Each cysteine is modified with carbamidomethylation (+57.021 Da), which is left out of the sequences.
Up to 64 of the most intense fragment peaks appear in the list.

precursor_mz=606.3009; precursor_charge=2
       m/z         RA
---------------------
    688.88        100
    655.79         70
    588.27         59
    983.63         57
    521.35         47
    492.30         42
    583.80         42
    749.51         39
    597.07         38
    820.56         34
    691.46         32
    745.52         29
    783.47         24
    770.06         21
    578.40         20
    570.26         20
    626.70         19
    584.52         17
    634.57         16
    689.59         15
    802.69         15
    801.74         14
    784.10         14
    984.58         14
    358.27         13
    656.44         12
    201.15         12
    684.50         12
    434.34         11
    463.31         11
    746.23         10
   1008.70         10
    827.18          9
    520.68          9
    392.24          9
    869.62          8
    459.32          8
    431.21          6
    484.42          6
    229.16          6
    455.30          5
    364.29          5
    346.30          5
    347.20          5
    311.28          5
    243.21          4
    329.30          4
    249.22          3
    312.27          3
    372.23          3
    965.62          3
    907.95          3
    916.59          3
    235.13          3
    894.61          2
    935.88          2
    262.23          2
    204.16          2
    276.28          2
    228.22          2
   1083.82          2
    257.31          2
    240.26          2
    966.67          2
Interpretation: DIYADIPGYGK
P(correct): 99%
Calculated mass: 1210.5870 Da
Error: +0.2 ppm
Intensity explained: 39%
Bond coverage: 6 of 10
Taxon: Staphylococcus aureus
Residues the ladder does not order: D1-I2, P7-Y9, G10-K11
Peak assignments:
| m/z | ion |
|---|---|
| 204.16 | y2 +GK |
| 521.35 | y5 +PGY |
| 634.57 | y6 +I |
| 749.51 | y7 +D |
| 820.56 | y8 +A |
| 983.63 | y9 +Y |
| 492.30 | y9++ |
| 229.16 | b2 +DI |
| 392.24 | b3 +Y |
| 463.31 | b4 +A |
| 578.40 | b5 +D |
| 691.46 | b6 +I |
| 1008.70 | b9 +PGY |
| 965.62 | y9-H2O |
| 201.15 | a2 |
| 364.29 | a3 |
| 597.07 | parent-H2O++ |
| 984.58 | y9 isotope |

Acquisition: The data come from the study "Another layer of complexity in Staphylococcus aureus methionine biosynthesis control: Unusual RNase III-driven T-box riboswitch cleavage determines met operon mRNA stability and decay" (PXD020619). Sample from Staphylococcus aureus subsp. aureus str. Newman. Conditions of this sample: strain: Newman; material: cells; medium: chemically defined medium without methionine; treatment: methionine addition after methionine deprivation; dose: 10 mM methionine. Proteins were subjected to digestion with trypsin. The fragment scans are low resolution (about ±0.5 m/z).